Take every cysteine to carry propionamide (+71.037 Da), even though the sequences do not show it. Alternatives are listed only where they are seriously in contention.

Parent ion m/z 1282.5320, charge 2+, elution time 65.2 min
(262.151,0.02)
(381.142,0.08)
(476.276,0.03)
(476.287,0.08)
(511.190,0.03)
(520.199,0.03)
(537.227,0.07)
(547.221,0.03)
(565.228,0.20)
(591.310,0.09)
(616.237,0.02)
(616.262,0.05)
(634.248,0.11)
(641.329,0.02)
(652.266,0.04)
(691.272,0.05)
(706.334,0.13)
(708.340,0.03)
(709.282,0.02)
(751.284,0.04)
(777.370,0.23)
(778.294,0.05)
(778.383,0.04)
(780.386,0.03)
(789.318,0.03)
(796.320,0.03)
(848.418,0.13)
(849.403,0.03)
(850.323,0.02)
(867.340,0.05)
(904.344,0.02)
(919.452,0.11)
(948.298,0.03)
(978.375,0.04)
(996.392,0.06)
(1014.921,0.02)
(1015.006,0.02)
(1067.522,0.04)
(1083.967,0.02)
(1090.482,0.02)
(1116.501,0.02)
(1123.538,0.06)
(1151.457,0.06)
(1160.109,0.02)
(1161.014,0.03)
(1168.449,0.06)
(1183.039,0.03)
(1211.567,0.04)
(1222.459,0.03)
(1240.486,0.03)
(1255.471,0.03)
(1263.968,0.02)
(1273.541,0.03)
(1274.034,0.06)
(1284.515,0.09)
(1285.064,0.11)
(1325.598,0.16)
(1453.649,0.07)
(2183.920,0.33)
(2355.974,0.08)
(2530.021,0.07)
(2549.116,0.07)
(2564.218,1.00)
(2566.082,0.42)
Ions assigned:
2183.920	y23
777.370	y7
565.228	b6
1325.598	y13
706.334	y6
848.418	y8
634.248	b7-H2O
919.452	y9
591.310	y5
2355.974	y25
381.142	b4
476.287	y4
537.227	a6
1453.649	y15
1274.034	prec-NH3++
996.392	b11
1168.449	b13
1123.538	y11
778.294	b9-H2O
867.340	b10
691.272	b8-H2O
978.375	b11-H2O
652.266	b7
1222.459	b14-NH3
1273.541	prec-H2O++
796.320	b9
547.221	b6-H2O
709.282	b8
1083.967	y23-NH3++
850.323	b10-NH3
262.151	y2
Potential peptides:
- [Gln->pyro-Glu]-QPGDPSSGSAEDGADSGFAAADDTLSR | 99%
Mods: cyclisation to pyroglutamate on the N-terminus; Chemical formula: C103H154N30O47; Precursor mass error: -3.4 ppm; Bond coverage: 19 of 26; Taxon: Homo sapiens; Precursor neutral mass: 2563.049 Da; Order taken from the database: Q1-P2, G3-D4, P5-S6, D15-S16, G17-F18, T24-L25, S26-R27

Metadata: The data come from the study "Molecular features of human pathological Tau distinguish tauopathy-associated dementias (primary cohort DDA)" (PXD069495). Species: Homo sapiens. The proteins were cleaved with trypsin. Instrument for these spectra: timsTOF Pro.